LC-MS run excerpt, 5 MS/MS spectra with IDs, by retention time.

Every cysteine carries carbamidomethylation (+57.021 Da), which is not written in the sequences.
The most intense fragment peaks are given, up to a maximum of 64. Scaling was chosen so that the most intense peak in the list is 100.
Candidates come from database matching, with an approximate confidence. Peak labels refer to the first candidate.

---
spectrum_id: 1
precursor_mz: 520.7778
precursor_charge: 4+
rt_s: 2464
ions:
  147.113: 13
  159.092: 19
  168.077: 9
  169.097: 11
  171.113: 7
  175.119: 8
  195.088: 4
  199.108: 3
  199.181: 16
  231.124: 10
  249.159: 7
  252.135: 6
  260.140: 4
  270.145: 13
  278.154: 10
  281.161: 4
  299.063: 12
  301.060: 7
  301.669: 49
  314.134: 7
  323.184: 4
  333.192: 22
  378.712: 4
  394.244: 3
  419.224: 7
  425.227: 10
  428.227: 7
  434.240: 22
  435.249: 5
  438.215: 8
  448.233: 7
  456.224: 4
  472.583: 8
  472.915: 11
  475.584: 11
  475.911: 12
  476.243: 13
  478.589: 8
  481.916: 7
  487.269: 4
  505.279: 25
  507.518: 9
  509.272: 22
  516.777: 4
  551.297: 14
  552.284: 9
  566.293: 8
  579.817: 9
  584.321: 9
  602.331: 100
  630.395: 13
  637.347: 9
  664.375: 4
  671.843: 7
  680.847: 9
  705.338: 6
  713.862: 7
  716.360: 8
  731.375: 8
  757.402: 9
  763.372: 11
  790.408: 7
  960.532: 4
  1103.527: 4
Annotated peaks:
147.11,y1 +K
333.19,y2 +W
434.24,y3 +T
505.28,y4 +A
602.33,y5 +P
301.67,y5^2
790.41,y7 +ST
1103.53,y10 +PTD
475.91,y13^3 +HGK
487.27,y4-18
584.32,y5-18
168.08,b2-18
281.16,b3-18
394.24,b4-18
509.27,b5-18
960.53,b9-17
579.82,b11-17^2
680.85,b13-17^2
731.38,b14-17^2
169.10,internal PA
171.11,internal GL
195.09,internal HG
199.11,internal PT
252.14,internal TPA-18
270.15,internal TPA
314.13,internal PTD
323.18,internal KHG
456.22,internal PATW
159.09,imm W
476.24,y13^3 M+1
ID: QGLLDKHGKPTDSTPATWK (prob. 0.99)
Elemental formula: C92H146N26O29 | Calculated mass: 2079.0749 Da | Share of listed intensity explained: 60% | Order not fixed by the main ion series: Q1-K6, H7-K9, P10-D12, S13-T14

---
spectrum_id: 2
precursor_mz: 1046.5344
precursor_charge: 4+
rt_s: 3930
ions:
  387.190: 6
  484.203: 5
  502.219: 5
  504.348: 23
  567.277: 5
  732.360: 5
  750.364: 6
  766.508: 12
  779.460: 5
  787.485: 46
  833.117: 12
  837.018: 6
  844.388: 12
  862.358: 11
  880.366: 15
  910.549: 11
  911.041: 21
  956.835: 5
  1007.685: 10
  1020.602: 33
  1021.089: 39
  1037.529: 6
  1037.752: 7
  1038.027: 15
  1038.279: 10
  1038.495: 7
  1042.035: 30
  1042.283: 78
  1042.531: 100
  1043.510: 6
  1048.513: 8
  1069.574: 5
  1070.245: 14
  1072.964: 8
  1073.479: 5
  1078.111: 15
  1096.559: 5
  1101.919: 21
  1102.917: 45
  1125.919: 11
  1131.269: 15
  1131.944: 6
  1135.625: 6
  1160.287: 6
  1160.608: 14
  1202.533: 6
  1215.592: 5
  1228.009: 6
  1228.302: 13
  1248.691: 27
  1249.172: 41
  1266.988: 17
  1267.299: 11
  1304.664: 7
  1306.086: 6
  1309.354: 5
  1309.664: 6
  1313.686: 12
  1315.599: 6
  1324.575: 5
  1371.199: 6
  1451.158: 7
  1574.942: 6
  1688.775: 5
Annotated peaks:
766.51,y6
1007.69,y8 +IK
504.35,y8^2
787.49,y13^2
837.02,y14^2 +V
910.55,y15^2 +F
1020.60,y17^2 +GY
1078.11,y18^2 +D
1135.63,y19^2 +D
956.84,y24^3
1069.57,y27^3 +PQI
1101.92,y28^3 +P
387.19,b3 +EKE
502.22,b4 +N(+0.98)
880.37,b8
1202.53,b11 +PPQ
1315.60,b12 +I
844.39,b15^2 +KDE
1304.66,b34^3
484.20,b4-18
862.36,b8-18
1042.04,p-18^4
1042.28,p-17^4
567.28,internal PPKED
1042.53,p-17^4 M+1
ID: EKEN(+0.98)GFSSPPQIKDEPEDDGYFVPPKEDIKPLKRPR (prob. 0.90)
Elemental formula: C187H288N48O61 | Calculated mass: 4182.0910 Da | Share of listed intensity explained: 51% | Order not fixed by the main ion series: E1-E3, G5-S8, P10-Q11, K13-E15, P16-E17, G20-Y21, P24-D28, I29-K30, P31-R34, P35-R36

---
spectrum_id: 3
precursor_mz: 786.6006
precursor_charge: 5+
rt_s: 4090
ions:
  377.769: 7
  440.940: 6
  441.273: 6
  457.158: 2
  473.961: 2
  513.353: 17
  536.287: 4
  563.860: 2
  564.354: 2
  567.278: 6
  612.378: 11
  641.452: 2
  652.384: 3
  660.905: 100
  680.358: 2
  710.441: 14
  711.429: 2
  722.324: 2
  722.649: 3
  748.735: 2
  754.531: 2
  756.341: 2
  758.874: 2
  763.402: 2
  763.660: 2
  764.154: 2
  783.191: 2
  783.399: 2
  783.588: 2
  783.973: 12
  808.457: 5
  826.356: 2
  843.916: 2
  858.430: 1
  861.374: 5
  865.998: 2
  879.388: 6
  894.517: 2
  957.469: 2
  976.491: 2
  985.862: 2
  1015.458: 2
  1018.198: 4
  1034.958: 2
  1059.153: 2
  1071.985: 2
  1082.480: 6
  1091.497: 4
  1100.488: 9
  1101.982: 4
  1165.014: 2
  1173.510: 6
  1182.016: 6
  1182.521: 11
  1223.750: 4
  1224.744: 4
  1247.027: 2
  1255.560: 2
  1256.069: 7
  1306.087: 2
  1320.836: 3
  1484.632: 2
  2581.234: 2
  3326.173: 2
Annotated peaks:
513.35,y4
641.45,y5 +K
754.53,y6 +I
377.77,y6^2
1223.75,y10
612.38,y10^2
660.91,y11^2 +P
440.94,y11^3
710.44,y12^2 +V
473.96,y12^3
783.97,y13^2 +F
879.39,b8
1071.99,b19^2
1100.49,b20^2 +G
1182.02,b21^2 +Y
1255.56,b22^2 +F
1059.15,b28^3
652.38,y11-17^2
861.37,b8-18
1091.50,b20-18^2
1173.51,b21-17^2
783.19,p-17^5
457.16,internal PEDD
564.35,internal PPQIK
567.28,internal PPKED
441.27,y11^3 M+1
1182.52,b21^2 M+1
1224.74,y10 M+1
ID: EKENGFSSPPQIKDEPEDDGYFVPPKEDIKPLKR (prob. 0.90)
Elemental formula: C176H270N44O58 | Calculated mass: 3927.9531 Da | Share of listed intensity explained: 74% | Order not fixed by the main ion series: E1-S8, P9-D19, P25-D28, P31-R34

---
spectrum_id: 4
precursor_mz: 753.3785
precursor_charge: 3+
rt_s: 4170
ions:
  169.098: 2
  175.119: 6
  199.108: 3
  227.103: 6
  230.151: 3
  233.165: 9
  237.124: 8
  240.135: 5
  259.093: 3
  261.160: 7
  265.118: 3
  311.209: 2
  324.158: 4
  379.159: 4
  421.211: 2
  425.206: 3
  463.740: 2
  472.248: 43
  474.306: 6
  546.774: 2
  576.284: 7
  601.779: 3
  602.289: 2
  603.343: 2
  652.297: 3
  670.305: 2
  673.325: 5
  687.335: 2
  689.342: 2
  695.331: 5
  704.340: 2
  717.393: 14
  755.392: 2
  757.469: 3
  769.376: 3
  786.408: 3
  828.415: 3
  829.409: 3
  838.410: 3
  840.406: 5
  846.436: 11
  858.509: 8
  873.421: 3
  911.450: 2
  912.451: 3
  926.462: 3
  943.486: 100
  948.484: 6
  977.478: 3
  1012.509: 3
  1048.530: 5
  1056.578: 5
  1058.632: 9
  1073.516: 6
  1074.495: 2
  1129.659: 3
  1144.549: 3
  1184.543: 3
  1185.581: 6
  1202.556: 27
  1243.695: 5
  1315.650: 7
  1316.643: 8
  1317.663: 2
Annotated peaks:
175.12,y1 +R
474.31,y4 +VSL
603.34,y5 +E
717.39,y6 +N
846.44,y7 +E
943.49,y8 +P
472.25,y8^2
1056.58,y9 +I
230.15,b2 +TK
673.33,b7
786.41,b8 +L
873.42,b9 +S
1073.52,b11 +AE
1202.56,b12 +E
601.78,b12^2
1315.65,b13 +I
828.42,y7-18
829.41,y7-17
311.21,b3-18
769.38,b8-17
926.46,b10-18
463.74,b10-18^2
1184.54,b12-18
199.11,internal PE-28
227.10,internal PE
259.09,internal EE
1316.64,b13 M+1
ID: TKVGDGDLSAEEIPENEVSLR (prob. 0.99)
Elemental formula: C94H156N26O38 | Calculated mass: 2257.1074 Da | Share of listed intensity explained: 66% | Order not fixed by the main ion series: T1-K2, V3-D7, A10-E11, V18-L20

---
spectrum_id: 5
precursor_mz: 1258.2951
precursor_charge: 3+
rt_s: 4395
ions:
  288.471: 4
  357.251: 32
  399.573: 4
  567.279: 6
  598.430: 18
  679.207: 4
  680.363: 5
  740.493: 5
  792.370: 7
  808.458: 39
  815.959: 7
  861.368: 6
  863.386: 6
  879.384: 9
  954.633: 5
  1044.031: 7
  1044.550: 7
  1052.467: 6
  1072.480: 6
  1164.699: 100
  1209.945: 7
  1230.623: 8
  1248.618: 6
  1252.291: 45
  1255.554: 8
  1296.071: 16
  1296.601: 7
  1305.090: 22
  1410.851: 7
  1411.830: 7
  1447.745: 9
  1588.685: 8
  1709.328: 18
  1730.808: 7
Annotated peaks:
357.25,y3 +PLK
598.43,y5 +IK
1164.70,y10
1410.85,y12 +FV
815.96,y14^2 +GY
1044.03,y18^2
1447.75,y25^2
879.38,b8
1255.55,b22^2
1305.09,b23^2 +V
861.37,b8-18
1296.07,b23-18^2
1252.29,p-18^3
567.28,internal PPKED
680.36,internal PPKEDI
ID: EKENGFSSPPQIKDEPEDDGYFVPPKEDIKPLK (prob. 0.90)
Elemental formula: C170H258N40O57 | Calculated mass: 3771.8520 Da | Share of listed intensity explained: 65% | Order not fixed by the main ion series: E1-S8, P9-E15, P16-D19, G20-Y21, P24-D28, I29-K30, P31-K33

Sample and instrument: Species sampled: Homo sapiens. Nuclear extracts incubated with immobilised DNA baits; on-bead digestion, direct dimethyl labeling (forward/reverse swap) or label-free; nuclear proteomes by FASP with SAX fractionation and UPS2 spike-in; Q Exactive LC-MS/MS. Experimental condition: treatment: SP1 motif DNA; method: label-free; reduction/alkylation: TCEP and MMTS. Proteolysis: trypsin. Fragment ions were generated by HCD.